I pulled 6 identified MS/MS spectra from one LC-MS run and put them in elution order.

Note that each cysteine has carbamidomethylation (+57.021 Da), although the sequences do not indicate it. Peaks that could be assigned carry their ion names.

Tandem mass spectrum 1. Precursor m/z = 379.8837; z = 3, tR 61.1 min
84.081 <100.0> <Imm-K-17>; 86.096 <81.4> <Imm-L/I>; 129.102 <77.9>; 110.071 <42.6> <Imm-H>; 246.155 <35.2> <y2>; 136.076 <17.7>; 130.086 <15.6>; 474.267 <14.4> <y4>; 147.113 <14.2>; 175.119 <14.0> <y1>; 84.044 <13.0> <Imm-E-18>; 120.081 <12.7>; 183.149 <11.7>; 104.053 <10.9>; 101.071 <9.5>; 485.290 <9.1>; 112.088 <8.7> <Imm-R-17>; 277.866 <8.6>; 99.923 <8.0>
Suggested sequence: KVADHLVEAR
Estimated confidence: 0.90
Calculated monoisotopic mass: 1136.6302 Da | Precursor mass error: -0.8 ppm | From protein: Conserved oligomeric Golgi complex subunit 8 (cogc-8, O44502)

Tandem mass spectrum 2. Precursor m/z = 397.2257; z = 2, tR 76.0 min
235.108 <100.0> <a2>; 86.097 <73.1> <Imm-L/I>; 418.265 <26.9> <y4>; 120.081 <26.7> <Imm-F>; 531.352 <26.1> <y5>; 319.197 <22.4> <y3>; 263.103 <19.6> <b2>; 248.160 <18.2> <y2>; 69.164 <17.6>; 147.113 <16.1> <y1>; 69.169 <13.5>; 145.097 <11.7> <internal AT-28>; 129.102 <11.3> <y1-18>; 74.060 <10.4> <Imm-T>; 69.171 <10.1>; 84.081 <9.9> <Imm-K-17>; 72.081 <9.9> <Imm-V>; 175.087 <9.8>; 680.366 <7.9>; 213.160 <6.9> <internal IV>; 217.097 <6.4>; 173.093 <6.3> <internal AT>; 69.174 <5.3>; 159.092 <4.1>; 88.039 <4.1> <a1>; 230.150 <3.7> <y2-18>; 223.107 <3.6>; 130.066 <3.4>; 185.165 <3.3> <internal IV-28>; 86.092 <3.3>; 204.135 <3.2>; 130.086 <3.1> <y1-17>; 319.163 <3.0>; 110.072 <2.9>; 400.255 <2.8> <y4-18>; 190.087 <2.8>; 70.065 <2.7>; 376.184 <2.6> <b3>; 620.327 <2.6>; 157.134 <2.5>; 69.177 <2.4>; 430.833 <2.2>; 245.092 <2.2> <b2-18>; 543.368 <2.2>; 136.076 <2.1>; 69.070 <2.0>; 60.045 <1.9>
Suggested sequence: DFIVATK
Estimated confidence: 0.99
Calculated monoisotopic mass: 792.4382 Da | Precursor mass error: -1.6 ppm | From protein: Casein kinase I isoform alpha (kin-19, P42168)

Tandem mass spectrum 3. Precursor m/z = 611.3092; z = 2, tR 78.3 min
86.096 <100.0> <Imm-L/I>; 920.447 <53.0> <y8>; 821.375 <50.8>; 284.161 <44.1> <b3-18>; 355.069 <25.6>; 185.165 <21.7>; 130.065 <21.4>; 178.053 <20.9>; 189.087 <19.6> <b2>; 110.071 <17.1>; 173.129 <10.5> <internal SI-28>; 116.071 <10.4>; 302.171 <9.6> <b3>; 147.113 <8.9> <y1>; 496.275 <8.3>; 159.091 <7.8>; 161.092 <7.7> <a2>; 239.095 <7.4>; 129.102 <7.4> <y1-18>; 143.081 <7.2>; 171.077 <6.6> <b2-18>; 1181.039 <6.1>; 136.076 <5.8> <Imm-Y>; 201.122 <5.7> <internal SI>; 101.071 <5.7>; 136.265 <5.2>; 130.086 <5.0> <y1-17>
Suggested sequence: TSIPNGDYNLK
Estimated confidence: 0.90
Calculated monoisotopic mass: 1220.6037 Da | Precursor mass error: +0.1 ppm | From protein: Prion-like (glutamine/asparagine-rich) domain bearing protein pqn-59 (pqn-59, O61708)

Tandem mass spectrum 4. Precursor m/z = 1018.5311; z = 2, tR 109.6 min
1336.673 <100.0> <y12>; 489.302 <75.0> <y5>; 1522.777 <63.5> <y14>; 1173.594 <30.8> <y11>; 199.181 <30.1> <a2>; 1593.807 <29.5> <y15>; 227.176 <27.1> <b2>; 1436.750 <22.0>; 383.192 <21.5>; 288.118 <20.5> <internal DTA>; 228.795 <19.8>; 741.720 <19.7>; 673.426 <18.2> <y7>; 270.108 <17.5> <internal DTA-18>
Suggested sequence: LIDTASVYQNEEAIGTAIK
Estimated confidence: 0.90
Calculated monoisotopic mass: 2035.0474 Da | Precursor mass error: +0.1 ppm | From protein: NADP-dependent oxidoreductase domain-containing protein (C07D8.6, P91020)

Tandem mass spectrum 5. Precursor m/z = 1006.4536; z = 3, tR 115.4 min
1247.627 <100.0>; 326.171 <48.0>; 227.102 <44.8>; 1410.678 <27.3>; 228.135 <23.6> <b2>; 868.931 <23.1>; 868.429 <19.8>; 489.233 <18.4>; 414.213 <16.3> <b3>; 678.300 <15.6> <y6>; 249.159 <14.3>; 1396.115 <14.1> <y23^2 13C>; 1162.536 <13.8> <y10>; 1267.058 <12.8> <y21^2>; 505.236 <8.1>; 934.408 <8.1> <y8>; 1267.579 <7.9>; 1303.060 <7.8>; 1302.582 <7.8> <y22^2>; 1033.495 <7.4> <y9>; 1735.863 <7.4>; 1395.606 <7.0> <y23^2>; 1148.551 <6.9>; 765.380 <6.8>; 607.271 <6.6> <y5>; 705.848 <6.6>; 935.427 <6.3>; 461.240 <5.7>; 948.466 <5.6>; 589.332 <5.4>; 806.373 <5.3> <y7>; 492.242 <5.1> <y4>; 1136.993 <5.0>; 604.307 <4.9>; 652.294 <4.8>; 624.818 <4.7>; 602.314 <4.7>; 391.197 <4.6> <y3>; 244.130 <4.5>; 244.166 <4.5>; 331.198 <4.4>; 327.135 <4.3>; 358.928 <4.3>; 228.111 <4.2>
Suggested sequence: NIWANFTEEQHQEEVEVQQADTSER
Estimated confidence: 0.90
Calculated monoisotopic mass: 3016.3435 Da | Precursor mass error: -1.5 ppm | From protein: Staphylococcal nuclease domain-containing protein 1 (tsn-1, Q19328)
Probable co-eluting peptide: YLPEVYPEGFQGTSLSPK, charge 2, m/z 1006.50; its peaks: y2 = 244.166, y3 = 331.198, b6 = 765.380, y12 = 1247.627, y16 = 1735.863

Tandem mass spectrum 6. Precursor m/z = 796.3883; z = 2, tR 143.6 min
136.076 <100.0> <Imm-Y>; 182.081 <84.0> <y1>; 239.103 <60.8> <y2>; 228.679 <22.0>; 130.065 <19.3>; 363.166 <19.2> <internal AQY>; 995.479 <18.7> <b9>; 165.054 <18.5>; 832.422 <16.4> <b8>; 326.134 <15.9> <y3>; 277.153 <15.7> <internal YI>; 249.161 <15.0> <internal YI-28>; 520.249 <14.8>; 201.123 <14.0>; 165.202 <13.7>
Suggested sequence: AGVEYIAQYLASSGY
Estimated confidence: 0.90
Calculated monoisotopic mass: 1590.7566 Da | Precursor mass error: +3.4 ppm | From protein: Profilin-2 (pfn-2, Q20025)

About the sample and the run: organism=Caenorhabditis elegans. Conditions of this sample: material: whole animals, neuronal proteins labelled by TurboID; genotype: pkc-1(nj3) loss of function; pan-neuronal TurboID; time: young adult; extract: streptavidin-enriched proteins, total peptides. The peptides come from proteins digested with trypsin. Spectra were acquired by HCD fragmentation; the instrument was Q Exactive HF.